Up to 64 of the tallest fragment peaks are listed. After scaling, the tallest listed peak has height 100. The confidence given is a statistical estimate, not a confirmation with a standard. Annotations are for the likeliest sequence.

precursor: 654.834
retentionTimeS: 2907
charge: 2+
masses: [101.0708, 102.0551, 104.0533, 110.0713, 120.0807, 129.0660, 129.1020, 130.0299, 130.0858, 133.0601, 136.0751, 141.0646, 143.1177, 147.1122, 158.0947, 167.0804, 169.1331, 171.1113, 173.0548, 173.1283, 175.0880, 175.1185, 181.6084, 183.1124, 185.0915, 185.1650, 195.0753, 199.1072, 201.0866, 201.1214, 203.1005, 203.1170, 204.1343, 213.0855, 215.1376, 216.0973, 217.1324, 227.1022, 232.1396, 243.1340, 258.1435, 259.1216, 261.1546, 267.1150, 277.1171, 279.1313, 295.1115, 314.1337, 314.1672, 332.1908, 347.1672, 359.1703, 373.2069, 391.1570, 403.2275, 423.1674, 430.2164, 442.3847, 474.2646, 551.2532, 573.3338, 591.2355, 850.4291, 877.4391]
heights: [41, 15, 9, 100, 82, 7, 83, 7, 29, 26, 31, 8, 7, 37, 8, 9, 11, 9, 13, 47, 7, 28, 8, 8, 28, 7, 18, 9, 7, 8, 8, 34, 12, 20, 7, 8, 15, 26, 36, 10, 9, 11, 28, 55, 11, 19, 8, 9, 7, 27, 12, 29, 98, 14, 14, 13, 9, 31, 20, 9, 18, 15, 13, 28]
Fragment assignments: y1 +K 147.1122, y2 +G 204.1343, y3 +G 261.1546, y4 +A 332.1908, y5 +A 403.2275, y6 +A 474.2646, y7 +V 573.3338, b2 +M[+15.9949]F 295.1115, b3 +Q 423.1674, y1-18 129.1020, y1-17 130.0858, b3-64 359.1703, a2 267.1150, internal-AEL 314.1672, internal-FQA 347.1672, imm Q 101.0708, imm E 102.0551, imm M 104.0533, imm F 120.0807
Sequences that fit:
1) M[+15.9949]FQAELVAAAGGK 99%
Monoisotopic mass: 1307.6544 Da; Intensity explained: 39%; Cleavages seen: 9 of 12; Protein: Fe/B12 periplasmic-binding domain-containing protein (HMPREF9195_00869, A0AA87TGX8); Measured neutral mass: 1307.653 Da; Residues whose order the peaks leave open: M1-F2, A4-L6

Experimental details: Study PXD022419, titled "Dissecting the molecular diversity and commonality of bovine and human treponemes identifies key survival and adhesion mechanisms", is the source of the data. Experimental condition: material: cell pellet. Enzyme: trypsin. The mass spectrometer used for acquisition was Q Exactive.